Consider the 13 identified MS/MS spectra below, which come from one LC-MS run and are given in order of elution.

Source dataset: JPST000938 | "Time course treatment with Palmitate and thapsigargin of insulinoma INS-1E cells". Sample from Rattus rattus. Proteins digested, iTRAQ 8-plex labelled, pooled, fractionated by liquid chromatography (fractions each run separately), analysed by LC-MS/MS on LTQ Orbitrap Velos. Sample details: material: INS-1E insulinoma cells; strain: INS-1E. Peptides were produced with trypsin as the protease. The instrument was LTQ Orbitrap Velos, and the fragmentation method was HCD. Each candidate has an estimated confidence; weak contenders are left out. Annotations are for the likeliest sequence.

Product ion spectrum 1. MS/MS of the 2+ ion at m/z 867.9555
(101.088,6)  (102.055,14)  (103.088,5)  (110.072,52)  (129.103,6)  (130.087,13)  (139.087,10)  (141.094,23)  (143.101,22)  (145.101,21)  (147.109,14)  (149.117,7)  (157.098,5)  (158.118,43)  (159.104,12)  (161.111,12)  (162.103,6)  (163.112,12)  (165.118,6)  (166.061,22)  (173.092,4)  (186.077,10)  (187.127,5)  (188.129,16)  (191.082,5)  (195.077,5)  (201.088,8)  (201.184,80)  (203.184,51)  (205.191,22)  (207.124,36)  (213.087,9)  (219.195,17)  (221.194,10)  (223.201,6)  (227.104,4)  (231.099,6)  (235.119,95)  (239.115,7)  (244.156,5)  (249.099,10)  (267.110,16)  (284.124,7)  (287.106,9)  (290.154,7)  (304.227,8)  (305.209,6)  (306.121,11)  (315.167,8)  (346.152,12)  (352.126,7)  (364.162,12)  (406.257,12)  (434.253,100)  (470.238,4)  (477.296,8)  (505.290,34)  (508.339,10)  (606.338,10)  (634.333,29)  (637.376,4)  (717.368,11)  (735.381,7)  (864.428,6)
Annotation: 102.055 [imm(E)]; 110.072 [imm(H)]; 305.209 [intact tag]; 346.152 [internal EPH-H2O]; 364.162 [internal EPH]; 406.257 [a1]; 434.253 [b1]; 477.296 [a2]; 505.290 [b2]; 508.339 [y2]; 606.338 [a3]; 634.333 [b3]; 637.376 [y3]; 717.368 [b4-H2O]; 735.381 [b4]; 864.428 [b5]
Candidates, best first:
* [iTRAQ8plex]-EAETEPHEGK[iTRAQ8plex] | very strong, 99%
PTMs: an iTRAQ 8-plex tag on the N-terminus and an iTRAQ 8-plex tag on K10; Theoretical neutral mass: 1733.9046 Da; Precursor error: -4.7 ppm; Matched intensity: 31%; Source protein: Protein BUD31 homolog (Bud31, O70454); Residues: 31-40

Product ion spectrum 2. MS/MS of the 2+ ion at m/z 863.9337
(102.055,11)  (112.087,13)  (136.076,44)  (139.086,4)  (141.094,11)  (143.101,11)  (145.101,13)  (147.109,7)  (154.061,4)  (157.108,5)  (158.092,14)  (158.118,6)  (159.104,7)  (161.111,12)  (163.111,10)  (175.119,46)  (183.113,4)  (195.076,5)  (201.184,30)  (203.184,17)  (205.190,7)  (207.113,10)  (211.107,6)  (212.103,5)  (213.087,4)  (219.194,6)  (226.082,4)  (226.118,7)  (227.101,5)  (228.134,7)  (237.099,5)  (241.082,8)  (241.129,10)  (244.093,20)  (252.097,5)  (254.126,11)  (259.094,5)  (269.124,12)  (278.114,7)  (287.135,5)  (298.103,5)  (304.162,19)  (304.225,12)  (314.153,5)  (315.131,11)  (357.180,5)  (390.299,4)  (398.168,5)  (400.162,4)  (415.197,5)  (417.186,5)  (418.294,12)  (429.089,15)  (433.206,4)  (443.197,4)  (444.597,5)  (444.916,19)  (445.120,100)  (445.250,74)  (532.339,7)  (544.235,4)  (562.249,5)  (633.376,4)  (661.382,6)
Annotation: 102.055 [imm(E)]; 112.087 [imm(R-NH3)]; 136.076 [imm(Y)]; 157.108 [y1-H2O]; 158.092 [y1-NH3]; 175.119 [y1]; 287.135 [y2-NH3]; 304.162 [y2]; 315.131 [internal NEA]; 390.299 [a1]; 415.197 [y3-H2O]; 418.294 [b1]; 433.206 [y3]; 532.339 [b2]; 544.235 [y4-H2O]; 562.249 [y4]; 661.382 [b3]
Candidates, best first:
* [iTRAQ8plex]-LNEAYNREEER | very strong, 99%
PTMs: an iTRAQ 8-plex tag on the N-terminus; Theoretical neutral mass: 1725.8589 Da; Precursor error: -3.5 ppm; Matched intensity: 28%; Source protein: Receptor-interacting serine/threonine-protein kinase 1 (Ripk1, A6J7H3); Residues: 399-409

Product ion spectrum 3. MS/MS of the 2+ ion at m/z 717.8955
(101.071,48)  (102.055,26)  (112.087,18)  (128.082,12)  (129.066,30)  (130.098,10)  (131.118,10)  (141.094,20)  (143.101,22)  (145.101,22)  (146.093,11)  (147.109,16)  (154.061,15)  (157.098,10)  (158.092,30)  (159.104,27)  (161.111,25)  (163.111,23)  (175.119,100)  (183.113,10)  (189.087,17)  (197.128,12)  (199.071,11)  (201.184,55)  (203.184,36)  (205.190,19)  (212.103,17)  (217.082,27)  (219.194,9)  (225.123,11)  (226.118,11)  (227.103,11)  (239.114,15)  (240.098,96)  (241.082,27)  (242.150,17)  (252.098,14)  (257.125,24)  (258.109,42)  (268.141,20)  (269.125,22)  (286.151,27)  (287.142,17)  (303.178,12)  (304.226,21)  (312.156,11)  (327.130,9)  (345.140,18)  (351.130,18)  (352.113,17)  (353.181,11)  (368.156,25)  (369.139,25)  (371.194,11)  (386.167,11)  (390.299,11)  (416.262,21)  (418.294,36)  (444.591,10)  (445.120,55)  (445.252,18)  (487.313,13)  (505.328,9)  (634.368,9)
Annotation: 101.071 [imm(Q)]; 102.055 [imm(E)]; 112.087 [imm(R-NH3)]; 158.092 [y1-NH3]; 175.119 [y1]; 286.151 [y2-NH3]; 303.178 [y2]; 390.299 [a1]; 416.262 [y3]; 418.294 [b1]; 487.313 [b2-H2O]; 505.328 [b2]; 634.368 [b3]
Candidates, best first:
* [iTRAQ8plex]-LSEQQELQR | very strong, 99%
PTMs: an iTRAQ 8-plex tag on the N-terminus; Theoretical neutral mass: 1433.7781 Da; Precursor error: -1.2 ppm; Matched intensity: 25%

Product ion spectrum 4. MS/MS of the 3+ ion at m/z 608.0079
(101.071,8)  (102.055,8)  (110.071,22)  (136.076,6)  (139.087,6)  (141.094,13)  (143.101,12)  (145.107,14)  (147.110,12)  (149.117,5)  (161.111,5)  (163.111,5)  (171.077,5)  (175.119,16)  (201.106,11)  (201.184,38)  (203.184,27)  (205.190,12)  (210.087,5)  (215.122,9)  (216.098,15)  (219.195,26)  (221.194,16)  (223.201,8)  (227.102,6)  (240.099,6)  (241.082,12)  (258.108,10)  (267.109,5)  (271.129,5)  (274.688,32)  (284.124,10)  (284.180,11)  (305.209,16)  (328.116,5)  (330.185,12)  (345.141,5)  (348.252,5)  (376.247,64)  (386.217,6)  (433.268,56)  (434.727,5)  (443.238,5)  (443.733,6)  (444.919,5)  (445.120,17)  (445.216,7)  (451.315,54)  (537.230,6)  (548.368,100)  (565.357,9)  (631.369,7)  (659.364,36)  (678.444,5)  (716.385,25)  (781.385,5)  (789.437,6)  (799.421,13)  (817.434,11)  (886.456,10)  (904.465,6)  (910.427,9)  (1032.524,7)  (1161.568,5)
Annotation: 101.071 [imm(Q)]; 102.055 [imm(E)]; 216.098 [internal SQ]; 227.102 [internal PE]; 240.099 [internal QE-H2O]; 258.108 [internal QE]; 274.688 [y2++]; 284.124 [internal GPE]; 305.209 [intact tag]; 345.141 [internal SQE]; 348.252 [a1]; 376.247 [b1]; 433.268 [b2]; 451.315 [y1]; 548.368 [y2]; 631.369 [a4]; 659.364 [b4]; 716.385 [b5]; 789.437 [a6]; 799.421 [b6-H2O]; 817.434 [b6]; 886.456 [b7-H2O]; 904.465 [b7]; 1032.524 [b8]; 1161.568 [b9]
Candidates, best first:
* [iTRAQ8plex]-AGPEGTSQEIPK[iTRAQ8plex] | very strong, 99%
PTMs: an iTRAQ 8-plex tag on the N-terminus and an iTRAQ 8-plex tag on K12; Theoretical neutral mass: 1821.0094 Da; Precursor error: -4.1 ppm; Matched intensity: 56%; Source protein: POP1 homolog, ribonuclease P/MRP subunit (Pop1, D4AE75); Residues: 88-99

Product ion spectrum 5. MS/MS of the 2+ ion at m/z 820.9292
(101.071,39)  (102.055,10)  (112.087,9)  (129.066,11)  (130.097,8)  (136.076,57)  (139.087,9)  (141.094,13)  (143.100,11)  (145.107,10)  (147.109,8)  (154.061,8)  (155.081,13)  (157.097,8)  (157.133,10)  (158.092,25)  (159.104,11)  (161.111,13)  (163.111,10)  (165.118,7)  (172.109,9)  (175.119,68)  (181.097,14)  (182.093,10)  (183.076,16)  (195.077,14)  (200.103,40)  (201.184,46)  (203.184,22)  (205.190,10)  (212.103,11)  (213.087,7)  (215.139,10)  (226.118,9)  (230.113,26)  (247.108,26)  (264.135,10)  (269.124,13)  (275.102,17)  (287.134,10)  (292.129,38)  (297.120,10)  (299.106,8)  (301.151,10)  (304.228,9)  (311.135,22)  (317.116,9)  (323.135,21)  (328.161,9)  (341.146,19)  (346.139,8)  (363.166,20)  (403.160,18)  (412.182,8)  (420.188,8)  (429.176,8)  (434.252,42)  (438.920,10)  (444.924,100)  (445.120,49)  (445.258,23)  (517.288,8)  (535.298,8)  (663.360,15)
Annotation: 101.071 [imm(Q)]; 102.055 [imm(E)]; 112.087 [imm(R-NH3)]; 136.076 [imm(Y)]; 158.092 [y1-NH3]; 175.119 [y1]; 287.134 [y2-NH3]; 301.151 [internal TQA]; 328.161 [internal QAQ]; 363.166 [internal AQY]; 420.188 [internal QYQ]; 434.252 [b1]; 517.288 [b2-H2O]; 535.298 [b2]; 663.360 [b3]
Candidates, best first:
* [iTRAQ8plex]-ETQAQYQALER | strong, 90%
PTMs: an iTRAQ 8-plex tag on the N-terminus; Theoretical neutral mass: 1639.8473 Da; Precursor error: -2.1 ppm; Matched intensity: 29%

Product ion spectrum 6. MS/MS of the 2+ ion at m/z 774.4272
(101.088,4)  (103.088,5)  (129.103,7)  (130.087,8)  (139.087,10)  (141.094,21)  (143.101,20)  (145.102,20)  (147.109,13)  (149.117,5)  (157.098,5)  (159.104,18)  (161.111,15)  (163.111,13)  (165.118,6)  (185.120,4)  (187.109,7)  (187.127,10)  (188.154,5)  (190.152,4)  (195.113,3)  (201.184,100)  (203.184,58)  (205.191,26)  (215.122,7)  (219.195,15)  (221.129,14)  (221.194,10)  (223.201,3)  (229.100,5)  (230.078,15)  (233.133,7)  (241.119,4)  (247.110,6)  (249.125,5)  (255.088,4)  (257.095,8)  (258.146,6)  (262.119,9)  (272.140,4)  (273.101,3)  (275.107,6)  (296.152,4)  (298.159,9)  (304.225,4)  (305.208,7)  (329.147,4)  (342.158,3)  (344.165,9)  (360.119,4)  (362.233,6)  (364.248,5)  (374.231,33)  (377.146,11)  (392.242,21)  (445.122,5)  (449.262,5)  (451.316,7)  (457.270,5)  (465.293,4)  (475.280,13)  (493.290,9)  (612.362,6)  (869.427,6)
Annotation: 305.208 [intact tag]; 364.248 [a1]; 392.242 [b1]; 451.316 [y1]; 465.293 [a2]; 475.280 [b2-H2O]; 493.290 [b2]; 612.362 [a3]; 869.427 [b5]
Candidates, best first:
* [iTRAQ8plex]-STFNDVEK[iTRAQ8plex] | strong, 90%
PTMs: an iTRAQ 8-plex tag on the N-terminus and an iTRAQ 8-plex tag on K8; Theoretical neutral mass: 1546.8452 Da; Precursor error: -3.5 ppm; Matched intensity: 11%; Source protein: Activity-dependent neuroprotector homeobox protein (Adnp, Q9JKL8); Residues: 519-526

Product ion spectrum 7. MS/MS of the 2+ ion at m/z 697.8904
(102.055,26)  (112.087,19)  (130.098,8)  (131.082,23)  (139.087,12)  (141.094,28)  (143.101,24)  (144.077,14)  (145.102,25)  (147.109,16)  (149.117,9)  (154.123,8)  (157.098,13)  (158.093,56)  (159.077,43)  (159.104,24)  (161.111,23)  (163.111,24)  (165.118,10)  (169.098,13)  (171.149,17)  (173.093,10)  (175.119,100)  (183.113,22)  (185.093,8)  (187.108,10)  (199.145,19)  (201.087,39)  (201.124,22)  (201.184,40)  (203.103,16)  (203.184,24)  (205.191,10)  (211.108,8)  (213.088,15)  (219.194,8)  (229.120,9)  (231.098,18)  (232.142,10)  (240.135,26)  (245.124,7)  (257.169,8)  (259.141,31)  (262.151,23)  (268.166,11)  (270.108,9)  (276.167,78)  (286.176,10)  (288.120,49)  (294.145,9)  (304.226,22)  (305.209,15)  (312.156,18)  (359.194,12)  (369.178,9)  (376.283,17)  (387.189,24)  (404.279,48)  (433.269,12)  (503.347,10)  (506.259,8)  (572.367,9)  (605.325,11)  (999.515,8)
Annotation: 102.055 [imm(E)]; 112.087 [imm(R-NH3)]; 158.093 [y1-NH3]; 175.119 [y1]; 259.141 [y2-NH3]; 270.108 [internal SAE-H2O]; 276.167 [y2]; 288.120 [internal SAE]; 305.209 [intact tag]; 376.283 [a1]; 387.189 [internal VSAE]; 404.279 [b1]; 503.347 [b2]; 506.259 [y4]; 572.367 [b3-H2O]; 605.325 [y5]
Candidates, best first:
* [iTRAQ8plex]-VVSAEVTETR | very strong, 99%
PTMs: an iTRAQ 8-plex tag on the N-terminus; Theoretical neutral mass: 1393.7720 Da; Precursor error: -4.1 ppm; Matched intensity: 39%; Source protein: UBL fusion protein SDE2 (Sde2, Q5BJN8); Residues: 182-191

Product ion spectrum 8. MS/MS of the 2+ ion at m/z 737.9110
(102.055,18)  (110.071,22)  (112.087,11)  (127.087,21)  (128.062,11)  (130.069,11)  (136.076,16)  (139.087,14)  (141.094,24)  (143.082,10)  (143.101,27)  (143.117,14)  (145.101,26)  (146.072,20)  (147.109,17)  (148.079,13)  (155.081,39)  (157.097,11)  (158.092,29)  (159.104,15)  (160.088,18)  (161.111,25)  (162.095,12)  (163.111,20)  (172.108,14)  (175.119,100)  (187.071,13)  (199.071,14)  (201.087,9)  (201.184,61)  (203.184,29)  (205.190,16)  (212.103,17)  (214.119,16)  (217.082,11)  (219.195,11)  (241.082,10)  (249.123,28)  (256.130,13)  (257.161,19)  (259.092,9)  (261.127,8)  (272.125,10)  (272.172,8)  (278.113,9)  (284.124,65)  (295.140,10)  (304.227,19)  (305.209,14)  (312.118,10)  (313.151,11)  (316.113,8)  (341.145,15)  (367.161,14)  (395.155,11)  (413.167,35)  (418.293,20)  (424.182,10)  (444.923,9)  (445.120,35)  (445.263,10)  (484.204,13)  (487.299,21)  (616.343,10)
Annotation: 102.055 [imm(E)]; 112.087 [imm(R-NH3)]; 158.092 [y1-NH3]; 175.119 [y1]; 257.161 [y2-NH3]; 305.209 [intact tag]; 418.293 [b1]; 487.299 [y5]; 616.343 [y6]
Candidates, best first:
* [iTRAQ8plex]-ITGPGEEAAAVR | strong, 90%
PTMs: an iTRAQ 8-plex tag on the N-terminus; Theoretical neutral mass: 1473.8094 Da; Precursor error: -1.3 ppm; Matched intensity: 20%; Source protein: Leukocyte receptor cluster member 9 (Leng9, A0A8I5ZW03); Residues: 375-386

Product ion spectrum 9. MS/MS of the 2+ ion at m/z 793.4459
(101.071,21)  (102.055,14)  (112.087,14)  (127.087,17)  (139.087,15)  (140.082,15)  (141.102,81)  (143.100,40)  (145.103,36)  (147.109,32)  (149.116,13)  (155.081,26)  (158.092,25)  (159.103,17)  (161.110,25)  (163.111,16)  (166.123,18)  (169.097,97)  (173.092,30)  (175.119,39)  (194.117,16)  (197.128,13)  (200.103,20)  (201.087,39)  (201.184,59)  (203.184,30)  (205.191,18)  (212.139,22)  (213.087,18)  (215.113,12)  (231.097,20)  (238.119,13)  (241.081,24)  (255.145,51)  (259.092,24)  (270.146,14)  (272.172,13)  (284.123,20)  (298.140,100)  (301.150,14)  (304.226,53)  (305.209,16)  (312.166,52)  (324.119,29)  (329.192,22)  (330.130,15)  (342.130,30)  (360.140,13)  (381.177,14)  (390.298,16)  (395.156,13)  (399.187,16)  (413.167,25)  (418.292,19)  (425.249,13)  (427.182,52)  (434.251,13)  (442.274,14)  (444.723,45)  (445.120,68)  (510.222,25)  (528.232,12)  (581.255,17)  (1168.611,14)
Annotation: 101.071 [imm(Q)]; 102.055 [imm(E)]; 112.087 [imm(R-NH3)]; 158.092 [y1-NH3]; 175.119 [y1]; 255.145 [y2-NH3]; 272.172 [y2]; 305.209 [intact tag]; 312.166 [y3-NH3]; 329.192 [y3]; 390.298 [a1]; 418.292 [b1]; 425.249 [y4-NH3]; 442.274 [y4]; 1168.611 [y11]
Candidates, best first:
* [iTRAQ8plex]-IPAEETAQLGPR | strong, 90%
PTMs: an iTRAQ 8-plex tag on the N-terminus; Theoretical neutral mass: 1584.8778 Da; Precursor error: -0.4 ppm; Matched intensity: 20%; Source protein: SPG11 vesicle trafficking associated, spatacsin (Spg11, A0A0G2JZP7); Residues: 67-78

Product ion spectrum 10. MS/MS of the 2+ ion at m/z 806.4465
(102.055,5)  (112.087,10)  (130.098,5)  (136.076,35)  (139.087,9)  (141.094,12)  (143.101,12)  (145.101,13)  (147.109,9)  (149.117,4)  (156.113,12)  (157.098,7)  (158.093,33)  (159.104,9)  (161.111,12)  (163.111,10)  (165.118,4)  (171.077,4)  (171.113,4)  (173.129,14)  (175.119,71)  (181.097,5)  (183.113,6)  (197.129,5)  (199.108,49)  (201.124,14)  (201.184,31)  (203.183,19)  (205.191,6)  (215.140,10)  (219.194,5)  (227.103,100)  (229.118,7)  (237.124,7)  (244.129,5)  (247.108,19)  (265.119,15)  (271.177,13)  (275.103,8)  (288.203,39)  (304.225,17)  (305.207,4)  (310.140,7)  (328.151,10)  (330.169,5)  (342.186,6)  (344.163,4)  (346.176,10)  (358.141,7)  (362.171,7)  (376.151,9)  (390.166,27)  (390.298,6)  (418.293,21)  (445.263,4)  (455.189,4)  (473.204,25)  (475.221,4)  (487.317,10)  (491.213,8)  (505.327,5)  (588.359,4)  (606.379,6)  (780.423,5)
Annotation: 102.055 [imm(E)]; 112.087 [imm(R-NH3)]; 136.076 [imm(Y)]; 158.093 [y1-NH3]; 175.119 [y1]; 271.177 [y2-NH3]; 288.203 [y2]; 305.207 [intact tag]; 310.140 [internal TPE-H2O]; 328.151 [internal TPE]; 330.169 [internal TVE]; 390.166 [internal PEY]; 390.298 [a1]; 418.293 [b1]; 487.317 [b2-H2O]; 491.213 [internal TPEY]; 505.327 [b2]; 588.359 [b3-H2O]; 606.379 [b3]; 780.423 [y6]
Candidates, best first:
* [iTRAQ8plex]-LSTPEYTVELR | very strong, 99%
PTMs: an iTRAQ 8-plex tag on the N-terminus; Theoretical neutral mass: 1610.8822 Da; Precursor error: -2.4 ppm; Matched intensity: 37%; Source protein: Rho GTPase-activating protein 27 (Arhgap27, Q6TLK4); Residues: 533-543

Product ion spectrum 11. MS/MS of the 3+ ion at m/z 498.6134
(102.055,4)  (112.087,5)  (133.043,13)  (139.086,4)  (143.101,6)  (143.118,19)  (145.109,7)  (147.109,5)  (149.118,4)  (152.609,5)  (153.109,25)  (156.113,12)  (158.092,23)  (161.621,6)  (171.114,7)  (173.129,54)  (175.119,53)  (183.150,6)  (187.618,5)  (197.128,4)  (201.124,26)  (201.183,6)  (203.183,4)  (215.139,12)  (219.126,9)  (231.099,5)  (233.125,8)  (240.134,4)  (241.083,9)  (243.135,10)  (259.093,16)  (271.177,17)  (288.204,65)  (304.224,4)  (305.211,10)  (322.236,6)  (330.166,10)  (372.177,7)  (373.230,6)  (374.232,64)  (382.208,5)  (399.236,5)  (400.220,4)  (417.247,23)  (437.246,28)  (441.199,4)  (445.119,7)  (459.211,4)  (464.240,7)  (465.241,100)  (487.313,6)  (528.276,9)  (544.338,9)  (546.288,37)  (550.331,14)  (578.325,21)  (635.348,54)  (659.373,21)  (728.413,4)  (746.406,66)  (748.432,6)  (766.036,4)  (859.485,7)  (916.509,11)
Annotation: 102.055 [imm(E)]; 112.087 [imm(R-NH3)]; 133.043 [imm(C(cam))]; 143.118 [internal LG-CO]; 158.092 [y1-NH3]; 171.114 [internal LG]; 173.129 [internal IS-CO]; 175.119 [y1]; 201.124 [internal IS]; 215.139 [internal LE-CO]; 231.099 [internal EE-CO]; 241.083 [internal EE-H2O]; 243.135 [internal LE]; 259.093 [internal EE]; 271.177 [y2-NH3]; 288.204 [y2]; 305.211 [intact tag]; 330.166 [internal SLE]; 372.177 [internal LEE]; 399.236 [y3-H2O]; 400.220 [y3-NH3]; 417.247 [y3]; 437.246 [a1]; 459.211 [internal SLEE]; 465.241 [b1]; 528.276 [y4-H2O]; 546.288 [y4]; 550.331 [a2]; 578.325 [b2]; 635.348 [b3]; 659.373 [y5]; 746.406 [y6]; 748.432 [b4]; 859.485 [y7]; 916.509 [y8]
Candidates, best first:
* [iTRAQ8plex]-C[Carbamidomethyl]LGISLEELR | very strong, 99%
PTMs: an iTRAQ 8-plex tag on the N-terminus and carbamidomethylation on C1; Theoretical neutral mass: 1492.8226 Da; Precursor error: -2.8 ppm; Matched intensity: 76%; Source protein: N-acetylgalactosamine kinase (Galk2, Q5XIG6); Residues: 303-312

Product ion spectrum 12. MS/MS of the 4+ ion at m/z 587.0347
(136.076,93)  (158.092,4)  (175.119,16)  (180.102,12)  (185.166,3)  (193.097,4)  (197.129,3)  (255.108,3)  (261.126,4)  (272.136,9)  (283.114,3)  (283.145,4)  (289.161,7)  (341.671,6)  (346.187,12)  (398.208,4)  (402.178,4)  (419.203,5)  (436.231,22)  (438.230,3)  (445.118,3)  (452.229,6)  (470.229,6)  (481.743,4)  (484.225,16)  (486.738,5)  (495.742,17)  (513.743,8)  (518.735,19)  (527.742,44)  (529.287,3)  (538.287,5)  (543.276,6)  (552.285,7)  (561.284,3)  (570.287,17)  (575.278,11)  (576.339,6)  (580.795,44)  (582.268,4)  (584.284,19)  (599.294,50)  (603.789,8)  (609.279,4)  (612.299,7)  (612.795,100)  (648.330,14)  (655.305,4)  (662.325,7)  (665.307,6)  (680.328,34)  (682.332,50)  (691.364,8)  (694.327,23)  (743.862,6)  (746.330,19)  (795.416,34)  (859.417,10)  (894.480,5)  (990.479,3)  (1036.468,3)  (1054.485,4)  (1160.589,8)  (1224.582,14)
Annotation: 136.076 [imm(Y)]; 158.092 [y1-NH3]; 175.119 [y1]; 261.126 [internal LM[Oxidation]]; 272.136 [y2-NH3]; 289.161 [y2]; 346.187 [b3++]; 419.203 [y3-NH3]; 436.231 [y3]; 484.225 [b5++]; 518.735 [b6-H2O++]; 527.742 [b6++]; 575.278 [b7-H2O++]; 576.339 [b2]; 582.268 [y4-NH3]; 584.284 [b7++]; 599.294 [y4]; 603.789 [b8-H2O++]; 612.795 [b8++]; 682.332 [y5-CH4SO]; 691.364 [b3]; 694.327 [b9++]; 743.862 [b10++]; 746.330 [y5]; 795.416 [y6-CH4SO]; 859.417 [y6]; 894.480 [y7-CH4SO]; 990.479 [b6-CH4SO]; 1036.468 [b6-H2O]; 1054.485 [b6]; 1160.589 [b8-CH4SO]; 1224.582 [b8]
Candidates, best first:
* [iTRAQ8plex]-RDDM[Oxidation]ESLGYVLM[Oxidation]YFNR | very strong, 99%
PTMs: an iTRAQ 8-plex tag on the N-terminus, oxidation on M4 and oxidation on M12; Theoretical neutral mass: 2344.1135 Da; Precursor error: -1.6 ppm; Matched intensity: 71%; Source protein: Casein kinase I isoform alpha (Csnk1a1, P97633); Residues: 201-216

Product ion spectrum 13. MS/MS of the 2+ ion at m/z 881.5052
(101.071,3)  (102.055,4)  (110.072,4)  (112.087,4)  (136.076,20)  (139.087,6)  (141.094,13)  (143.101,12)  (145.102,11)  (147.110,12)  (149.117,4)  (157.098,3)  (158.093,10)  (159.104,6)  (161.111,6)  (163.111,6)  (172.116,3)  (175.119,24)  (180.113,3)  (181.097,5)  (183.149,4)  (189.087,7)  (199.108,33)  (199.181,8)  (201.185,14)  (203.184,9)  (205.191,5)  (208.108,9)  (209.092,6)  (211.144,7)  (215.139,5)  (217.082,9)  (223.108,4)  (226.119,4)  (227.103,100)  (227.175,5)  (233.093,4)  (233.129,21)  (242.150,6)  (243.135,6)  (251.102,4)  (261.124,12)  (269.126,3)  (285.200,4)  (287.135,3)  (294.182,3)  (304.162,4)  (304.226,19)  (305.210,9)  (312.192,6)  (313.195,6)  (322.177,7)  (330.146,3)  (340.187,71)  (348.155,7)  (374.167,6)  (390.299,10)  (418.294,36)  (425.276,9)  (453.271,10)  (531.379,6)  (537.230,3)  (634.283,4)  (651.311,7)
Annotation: 101.071 [imm(Q)]; 102.055 [imm(E)]; 112.087 [imm(R-NH3)]; 136.076 [imm(Y)]; 158.093 [y1-NH3]; 175.119 [y1]; 287.135 [y2-NH3]; 304.162 [y2]; 305.210 [intact tag]; 374.167 [y3-NH3]; 390.299 [a1]; 418.294 [b1]; 531.379 [b2]; 537.230 [y4-NH3]; 634.283 [y5-NH3]; 651.311 [y5]
Candidates, best first:
* [iTRAQ8plex]-LLPELLQPYSER | strong, 90%
PTMs: an iTRAQ 8-plex tag on the N-terminus; Theoretical neutral mass: 1760.9979 Da; Precursor error: -1.2 ppm; Matched intensity: 23%; Source protein: Bifunctional coenzyme A synthase (Coasy, Q5XIA5); Residues: 235-246